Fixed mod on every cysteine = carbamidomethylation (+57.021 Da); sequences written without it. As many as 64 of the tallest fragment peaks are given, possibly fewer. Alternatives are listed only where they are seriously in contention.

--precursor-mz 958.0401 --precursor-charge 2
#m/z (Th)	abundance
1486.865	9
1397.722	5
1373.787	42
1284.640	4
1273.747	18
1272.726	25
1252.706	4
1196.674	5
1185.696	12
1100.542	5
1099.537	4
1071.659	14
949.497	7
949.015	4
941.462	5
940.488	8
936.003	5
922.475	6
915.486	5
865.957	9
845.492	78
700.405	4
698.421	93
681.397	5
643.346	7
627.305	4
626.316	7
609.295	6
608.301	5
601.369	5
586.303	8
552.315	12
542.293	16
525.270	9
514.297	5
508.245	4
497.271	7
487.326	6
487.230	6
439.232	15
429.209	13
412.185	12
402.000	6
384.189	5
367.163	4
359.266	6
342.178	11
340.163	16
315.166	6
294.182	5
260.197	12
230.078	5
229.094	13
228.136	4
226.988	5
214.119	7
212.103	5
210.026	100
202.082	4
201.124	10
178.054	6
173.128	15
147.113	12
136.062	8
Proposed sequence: SLNNLTSNLIFPNQVLK (confident)
PTMs: none | Formula: C86H143N23O26 | Monoisotopic mass: 1914.0575 Da | Mass error: +4.3 ppm | Share of listed intensity explained: 64% | Backbone bonds with an ion: 14 of 16 | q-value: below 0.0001 | Precursor neutral mass: 1914.066 Da
Peak annotations: 698.421: y6; 845.492: y7; 1373.787: y12; 1272.726: y11; 542.293: b5; 340.163: int(PNQ); 173.128: a2; 439.232: int(PNQV); 1071.659: y9; 429.209: b4; 229.094: int(NN); 552.315: int(PNQVL); 147.113: y1; 1185.696: y10; 412.185: b4-NH3; 260.197: y2; 342.178: int(LNN); 201.124: b2; 525.270: b5-NH3; 1486.865: y13; 626.316: b6-NH3; 643.346: b6; 315.166: b3; 487.230: int(FPNQ); 487.326: y4; 359.266: y3; 601.369: y5; 514.297: a5; 681.397: y6-NH3; 212.103: int(PN); 202.082: int(SN); 228.136: int(LN)

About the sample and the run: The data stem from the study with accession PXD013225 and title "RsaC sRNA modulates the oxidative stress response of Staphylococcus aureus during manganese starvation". The sample was obtained from Staphylococcus aureus. The sample: material: cytoplasmic proteins; method: label-free nanoLC-MS/MS. Digestion: trypsin.